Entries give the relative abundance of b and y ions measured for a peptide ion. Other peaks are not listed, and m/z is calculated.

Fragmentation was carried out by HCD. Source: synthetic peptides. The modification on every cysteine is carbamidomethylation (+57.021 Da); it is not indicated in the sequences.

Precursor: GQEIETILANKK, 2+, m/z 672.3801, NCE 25
916.546 : 100 "y8" / 315.130 : 86 "b3" / 186.087 : 71 "b2" / 787.504 : 57 "y7" / 1029.630 : 57 "y9" /
1158.673 : 57 "y10" / 573.372 : 43 "y5" / 579.840 : 43 "y10++" / 428.214 : 29 "b4" / 460.288 : 29 "y4" /
686.456 : 29 "y6"

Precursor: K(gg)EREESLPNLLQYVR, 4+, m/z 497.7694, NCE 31
565.309 : 100 "y4" / 599.297 : 49 "b9++" / 986.490 : 38 "b7" / 437.251 : 28 "y3" / 655.839 : 26 "b10++" /
678.393 : 23 "y5" / 493.749 : 21 "b7++" / 542.275 : 18 "b8++" / 175.119 : 12 "y1" / 1197.586 : 6 "b9" /
274.187 : 5 "y2" / 873.406 : 5 "b6" / 339.700 : 3 "y5++" / 528.289 : 3 "b3" / 791.477 : 3 "y6" /
283.158 : 2 "y4++" / 712.381 : 2 "b11++" / 905.520 : 2 "y7" / 501.790 : 1 "y8++" / 786.374 : 1 "b5"

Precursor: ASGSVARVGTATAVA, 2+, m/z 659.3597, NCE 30
1129.596 : 100 "b13" / 189.123 : 39 "y2" / 529.783 : 35 "b12++" / 565.302 : 24 "b13++" / 957.511 : 21 "b11" /
728.405 : 20 "b8" / 1058.559 : 20 "b12" / 629.337 : 14 "b7" / 916.521 : 14 "y10" / 479.259 : 12 "b11++" /
886.474 : 11 "b10" / 159.076 : 10 "b2" / 402.198 : 10 "b5" / 303.130 : 8 "b4" / 443.741 : 7 "b10++" /
785.426 : 7 "b9" / 845.484 : 7 "y9" / 1015.589 : 6 "y11" / 1102.621 : 6 "y12" / 260.160 : 4 "y3" /
533.293 : 4 "y6" / 551.814 : 4 "y12++" / 361.208 : 3 "y4" / 473.235 : 3 "b6" / 216.098 : 2 "b3" /
614.836 : 2 "b14++"

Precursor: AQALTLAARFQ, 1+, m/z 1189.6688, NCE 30
896.531 : 100 "b9" / 1043.600 : 75 "b10" / 271.140 : 42 "b3" / 450.246 : 34 "y3" / 485.272 : 29 "b5" /
598.356 : 27 "b6" / 669.393 : 27 "b7" / 740.430 : 27 "b8" / 384.224 : 26 "b4" / 705.404 : 26 "y6" /
592.320 : 22 "y5" / 806.452 : 15 "y7"

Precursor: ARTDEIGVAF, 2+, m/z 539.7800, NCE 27
842.437 : 100 "b8" / 237.123 : 86 "y2" / 166.086 : 79 "y1" / 743.368 : 67 "b7" / 913.474 : 42 "b9" /
421.722 : 18 "b8++" / 372.188 : 12 "b7++" / 686.347 : 12 "b6" / 573.263 : 8 "b5" / 444.220 : 4 "b4" /
457.241 : 3 "b9++" / 393.213 : 2 "y4" / 336.192 : 1 "y3"

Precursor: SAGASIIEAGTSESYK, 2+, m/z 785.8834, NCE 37
216.098 : 100 "b3" / 971.432 : 47 "y9" / 1084.516 : 47 "y10" / 842.389 : 46 "y8" / 771.352 : 42 "y7" /
397.208 : 40 "y3" / 159.076 : 35 "b2" / 613.283 : 27 "y5" / 287.135 : 22 "b4" / 147.113 : 17 "y1" /
310.176 : 16 "y2" / 526.251 : 16 "y4" / 714.330 : 14 "y6" / 374.167 : 13 "b5" / 1284.632 : 13 "y12" /
1197.600 : 9 "y11" / 487.251 : 6 "b6" / 1412.690 : 1 "y14"

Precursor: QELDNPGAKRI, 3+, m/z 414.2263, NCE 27
321.208 : 100 "y6++" / 435.743 : 81 "y8++" / 492.285 : 51 "y9++" / 641.409 : 51 "y6" / 378.230 : 39 "y7++" /
544.357 : 31 "y5" / 487.335 : 16 "y4" / 555.289 : 15 "b10++" / 556.807 : 9 "y10++" / 132.102 : 7 "y1" /
416.298 : 7 "y3" / 755.452 : 7 "y7" / 272.682 : 5 "y5++" / 288.203 : 5 "y2" / 870.479 : 5 "y8" /
258.108 : 4 "b2" / 600.262 : 3 "b5"